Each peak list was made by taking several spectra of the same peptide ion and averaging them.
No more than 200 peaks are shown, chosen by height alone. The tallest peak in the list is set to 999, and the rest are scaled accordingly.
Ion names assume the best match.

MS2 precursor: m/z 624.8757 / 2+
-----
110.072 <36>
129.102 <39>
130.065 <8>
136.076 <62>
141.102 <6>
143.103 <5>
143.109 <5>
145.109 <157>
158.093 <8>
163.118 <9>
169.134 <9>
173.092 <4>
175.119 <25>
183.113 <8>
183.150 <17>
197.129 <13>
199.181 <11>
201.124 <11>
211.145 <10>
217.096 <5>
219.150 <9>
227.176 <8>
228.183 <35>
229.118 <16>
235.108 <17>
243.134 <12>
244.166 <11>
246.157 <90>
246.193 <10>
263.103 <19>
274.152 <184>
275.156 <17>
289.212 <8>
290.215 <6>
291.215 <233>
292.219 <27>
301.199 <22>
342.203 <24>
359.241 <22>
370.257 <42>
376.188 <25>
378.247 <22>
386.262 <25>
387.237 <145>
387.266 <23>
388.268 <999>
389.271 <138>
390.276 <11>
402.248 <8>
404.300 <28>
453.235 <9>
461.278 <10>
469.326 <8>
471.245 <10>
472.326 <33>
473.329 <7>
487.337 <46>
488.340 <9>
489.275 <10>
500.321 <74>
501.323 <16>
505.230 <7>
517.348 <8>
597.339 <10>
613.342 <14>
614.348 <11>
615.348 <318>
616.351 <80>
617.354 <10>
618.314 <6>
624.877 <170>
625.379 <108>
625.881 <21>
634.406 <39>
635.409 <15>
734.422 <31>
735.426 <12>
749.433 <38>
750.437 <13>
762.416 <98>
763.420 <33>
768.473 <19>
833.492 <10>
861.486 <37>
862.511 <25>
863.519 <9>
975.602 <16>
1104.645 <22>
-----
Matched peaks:
145.11: tag ion
169.13: int. VP-CO
197.13: int. VP
199.18: int. LL-CO
201.12: int. LD-CO
227.18: int. LL
229.12: int. LD
235.11: int. DF-CO
246.16: a1
263.10: int. DF
274.15: b1
275.16: b1 M+1
291.22: y1
292.22: y1 M+1
342.20: int. LLD
359.24: a2
370.26: y2-H2O
376.19: int. LDF
387.24: b2
388.27: y2
389.27: y2 M+1
390.28: y2 M+2
469.33: y3-H2O
472.33: a3
473.33: a3 M+1
487.34: y3
488.34: y3 M+1
489.28: int. LLDF
500.32: b3
501.32: b3 M+1
597.34: b4-H2O
615.35: b4
616.35: b4 M+1
617.35: b4 M+2
624.88: precursor^2+
625.38: precursor^2+ M+1
625.88: precursor^2+ M+2
634.41: y4
635.41: y4 M+1
734.42: a5
735.43: a5 M+1
749.43: y5
750.44: y5 M+1
762.42: b5
763.42: b5 M+1
833.49: a6
861.49: b6
862.51: y6
863.52: y6 M+1
975.60: y7
Plausible peptides:
* (itraq4)-ELLDFVPK(itraq4) (confidence 0.99)
Mods: an iTRAQ 4-plex tag on the N-terminus and an iTRAQ 4-plex tag on K8; Elemental formula: C54[13C]6H97N11[15N]2O15; Calculated mass: 1247.7369 Da

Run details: The material is from Plasmodium falciparum. Spectra were acquired by HCD fragmentation.